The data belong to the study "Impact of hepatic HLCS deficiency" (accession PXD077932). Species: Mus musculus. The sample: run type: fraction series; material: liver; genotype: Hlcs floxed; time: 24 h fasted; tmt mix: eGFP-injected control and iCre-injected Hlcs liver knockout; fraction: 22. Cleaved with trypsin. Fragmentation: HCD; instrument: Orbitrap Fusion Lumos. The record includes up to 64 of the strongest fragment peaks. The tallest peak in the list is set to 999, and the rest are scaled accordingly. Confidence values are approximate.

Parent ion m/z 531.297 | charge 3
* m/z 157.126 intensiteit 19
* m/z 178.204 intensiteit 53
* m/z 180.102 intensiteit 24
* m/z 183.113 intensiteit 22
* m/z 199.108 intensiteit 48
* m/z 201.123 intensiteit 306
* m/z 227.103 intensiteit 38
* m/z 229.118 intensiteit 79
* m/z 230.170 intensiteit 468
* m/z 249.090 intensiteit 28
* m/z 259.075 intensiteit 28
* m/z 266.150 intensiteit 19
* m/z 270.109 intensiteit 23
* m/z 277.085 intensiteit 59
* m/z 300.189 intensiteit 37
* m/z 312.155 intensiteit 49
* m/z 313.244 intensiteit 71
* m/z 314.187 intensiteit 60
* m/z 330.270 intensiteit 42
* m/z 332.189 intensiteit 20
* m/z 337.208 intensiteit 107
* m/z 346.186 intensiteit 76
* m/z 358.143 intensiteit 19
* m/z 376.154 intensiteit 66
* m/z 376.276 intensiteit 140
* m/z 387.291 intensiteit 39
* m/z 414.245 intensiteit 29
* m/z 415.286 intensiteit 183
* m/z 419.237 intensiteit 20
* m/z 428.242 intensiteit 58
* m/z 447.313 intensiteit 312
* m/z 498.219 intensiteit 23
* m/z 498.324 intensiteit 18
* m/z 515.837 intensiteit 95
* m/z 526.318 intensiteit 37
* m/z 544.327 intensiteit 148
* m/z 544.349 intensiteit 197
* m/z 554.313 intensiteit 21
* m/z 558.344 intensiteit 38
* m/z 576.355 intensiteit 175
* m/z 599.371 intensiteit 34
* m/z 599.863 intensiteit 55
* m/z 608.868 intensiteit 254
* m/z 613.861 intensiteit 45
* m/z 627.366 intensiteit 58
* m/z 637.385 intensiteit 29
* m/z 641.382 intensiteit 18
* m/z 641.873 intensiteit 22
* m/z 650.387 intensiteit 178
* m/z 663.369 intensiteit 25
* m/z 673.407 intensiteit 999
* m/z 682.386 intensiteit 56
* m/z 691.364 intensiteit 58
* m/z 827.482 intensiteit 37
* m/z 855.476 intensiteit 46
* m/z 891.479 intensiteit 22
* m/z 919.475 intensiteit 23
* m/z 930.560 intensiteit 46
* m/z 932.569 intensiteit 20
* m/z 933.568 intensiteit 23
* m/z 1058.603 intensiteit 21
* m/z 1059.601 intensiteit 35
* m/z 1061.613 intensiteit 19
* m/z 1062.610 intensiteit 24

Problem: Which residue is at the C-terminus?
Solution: Lysine, K.

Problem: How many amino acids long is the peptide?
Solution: Length: 10 residues.

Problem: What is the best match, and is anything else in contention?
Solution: DLM[Oxidation]EGK[TMT6plex]PEAK[TMT6plex] - 0.99

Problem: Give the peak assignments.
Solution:
m/z 199.108: int(PE-28)
m/z 201.123: a2
m/z 227.103: int(PE)
m/z 229.118: b2
m/z 230.170: intact tag
m/z 249.090: int(M[Oxidation]E-28)
m/z 259.075: int(M[Oxidation]E-18)
m/z 277.085: int(M[Oxidation]E)
m/z 312.155: b3-64
m/z 337.208: y4(2+)
m/z 358.143: b3-18
m/z 376.154: b3
m/z 376.276: y1
m/z 387.291: int(GK[TMT6plex]-28)
m/z 415.286: int(GK[TMT6plex])
m/z 447.313: y2
m/z 498.219: b5-64
m/z 515.837: y5(2+)
m/z 526.318: int(EGK[TMT6plex]-18)
m/z 544.327: int(EGK[TMT6plex])
m/z 544.349: y6(2+)
m/z 558.344: y3-18
m/z 576.355: y3
m/z 599.863: y7-18(2+)
m/z 608.868: y7(2+)
m/z 641.382: int(EGK[TMT6plex]P)
m/z 650.387: y8-64(2+)
m/z 673.407: y4
m/z 682.386: y8(2+)
m/z 691.364: int(M[Oxidation]EGK[TMT6plex])
m/z 855.476: b6-64
m/z 891.479: a6
m/z 919.475: b6

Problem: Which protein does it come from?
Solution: Cytochrome c oxidase assembly protein COX19 (Cox19, Q8K0C8), residues 80 to 89.

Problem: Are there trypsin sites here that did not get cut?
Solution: The peptide contains none.